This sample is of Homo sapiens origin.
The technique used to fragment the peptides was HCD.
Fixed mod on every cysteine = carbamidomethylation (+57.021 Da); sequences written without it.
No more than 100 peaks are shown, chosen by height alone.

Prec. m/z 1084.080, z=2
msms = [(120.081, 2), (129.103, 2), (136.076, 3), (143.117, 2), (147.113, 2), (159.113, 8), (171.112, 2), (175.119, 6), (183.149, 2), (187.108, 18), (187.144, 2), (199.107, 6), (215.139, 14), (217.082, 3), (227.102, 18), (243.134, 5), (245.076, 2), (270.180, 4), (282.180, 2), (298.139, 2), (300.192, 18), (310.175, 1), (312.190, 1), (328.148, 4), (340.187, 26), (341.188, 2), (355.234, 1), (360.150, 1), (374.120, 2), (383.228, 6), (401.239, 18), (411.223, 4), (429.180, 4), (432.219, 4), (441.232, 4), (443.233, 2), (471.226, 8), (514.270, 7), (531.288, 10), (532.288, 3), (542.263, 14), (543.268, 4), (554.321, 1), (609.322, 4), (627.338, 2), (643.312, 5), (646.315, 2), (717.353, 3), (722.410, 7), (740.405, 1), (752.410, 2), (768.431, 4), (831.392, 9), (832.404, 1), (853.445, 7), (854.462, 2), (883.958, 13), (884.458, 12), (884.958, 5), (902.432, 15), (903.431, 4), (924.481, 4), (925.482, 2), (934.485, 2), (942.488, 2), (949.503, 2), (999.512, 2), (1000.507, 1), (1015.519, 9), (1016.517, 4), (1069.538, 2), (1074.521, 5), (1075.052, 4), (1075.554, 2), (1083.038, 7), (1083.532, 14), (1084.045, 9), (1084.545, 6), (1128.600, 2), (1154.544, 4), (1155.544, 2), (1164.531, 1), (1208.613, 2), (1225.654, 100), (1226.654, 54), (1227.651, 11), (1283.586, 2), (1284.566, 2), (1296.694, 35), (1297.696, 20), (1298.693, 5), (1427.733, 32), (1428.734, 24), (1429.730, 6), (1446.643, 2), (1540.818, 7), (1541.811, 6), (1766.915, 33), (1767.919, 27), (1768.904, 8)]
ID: SVLTPEIMAPILANADVQER
Estimated probability: 99%
Alternative assignments: none found
Calculated mass: 2166.1355 Da
Matched intensity: 83%
Backbone bonds with an ion: 16 of 19
From protein: Proteasomal ubiquitin receptor ADRM1 (ADRM1, Q16186)
Protein positions: 290-309
Protein's organism: Homo sapiens
Measured neutral mass: 2166.145 Da
Annotated peaks: 159.113 a2, 171.112 int(TP-28), 175.119 y1, 187.108 b2, 187.144 int(LT-28), 199.107 int(TP), 215.139 int(LT), 227.102 int(PE), 243.134 int(EI), 282.180 b3-18, 300.192 b3, 312.190 int(LTP), 328.148 int(TPE), 340.187 int(PEI), 341.188 int(PEI) M+1, 383.228 b4-18, 401.239 b4, 432.219 y3, 441.232 int(LTPE), 471.226 int(PEIM), 531.288 y4, 532.288 y4 M+1, 542.263 int(PEIMA), 543.268 int(PEIMA) M+1, 609.322 b6-18, 627.338 b6, 646.315 y5, 717.353 y6, 722.410 b7-18, 831.392 y7, 853.445 b8-18, 883.958 y16(2+), 884.458 y16(2+) M+1, 884.958 y16(2+) M+2, 902.432 y8, 903.431 y8 M+1, 924.481 b9-18, 925.482 b9-18 M+1, 934.485 y17(2+), 942.488 b9, 1015.519 y9, 1016.517 y9 M+1, 1128.600 y10, 1225.654 y11, 1226.654 y11 M+1, 1227.651 y11 M+2, 1296.694 y12, 1297.696 y12 M+1, 1298.693 y12 M+2, 1427.733 y13, 1428.734 y13 M+1, 1429.730 y13 M+2, 1540.818 y14, 1541.811 y14 M+1, 1766.915 y16, 1767.919 y16 M+1